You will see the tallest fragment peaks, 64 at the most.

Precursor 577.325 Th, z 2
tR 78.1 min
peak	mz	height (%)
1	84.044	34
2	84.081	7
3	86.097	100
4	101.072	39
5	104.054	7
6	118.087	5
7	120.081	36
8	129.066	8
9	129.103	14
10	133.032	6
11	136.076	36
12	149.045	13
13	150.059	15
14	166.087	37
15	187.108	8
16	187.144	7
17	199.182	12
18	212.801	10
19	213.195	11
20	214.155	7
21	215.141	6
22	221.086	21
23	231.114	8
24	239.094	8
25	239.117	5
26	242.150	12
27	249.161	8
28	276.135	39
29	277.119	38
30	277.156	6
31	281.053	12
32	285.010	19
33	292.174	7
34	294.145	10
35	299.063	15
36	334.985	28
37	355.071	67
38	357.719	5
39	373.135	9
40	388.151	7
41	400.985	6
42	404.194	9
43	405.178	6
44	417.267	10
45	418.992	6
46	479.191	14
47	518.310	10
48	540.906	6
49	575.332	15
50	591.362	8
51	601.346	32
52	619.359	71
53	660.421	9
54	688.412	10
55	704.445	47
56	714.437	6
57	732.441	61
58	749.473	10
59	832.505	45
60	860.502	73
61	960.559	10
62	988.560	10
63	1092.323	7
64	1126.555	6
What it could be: {"RFLTTLQQF": "confident"}
Mods: none
Calculated monoisotopic mass: 1152.6291 Da
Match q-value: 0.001
Precursor neutral mass: 1152.635 Da
Marked peaks: 166.087 [y1], 294.145 [y2], 518.310 [b4], 619.359 [b5], 732.441 [b6], 860.502 [b7], 988.560 [b8], 276.135 [y2-H2O], 277.119 [y2-NH3], 404.194 [y3-H2O], 405.178 [y3-NH3], 601.346 [b5-H2O], 714.437 [b6-H2O], 357.719 [b6-H2O²⁺], 591.362 [a5], 704.445 [a6], 832.505 [a7], 960.559 [a8], 187.144 [int(LT-CO)], 214.155 [int(LQ-CO)], 215.141 [int(LT)], 242.150 [int(LQ)], 84.044 [Imm-Q-NH3], 86.097 [Imm-L/I], 101.072 [Imm-Q], 120.081 [Imm-F]

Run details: Taxonomy: Homo sapiens. Recorded for this sample: extract: MHC class I immunoprecipitated peptides. No protease was added before measurement. MS used: orbitrap.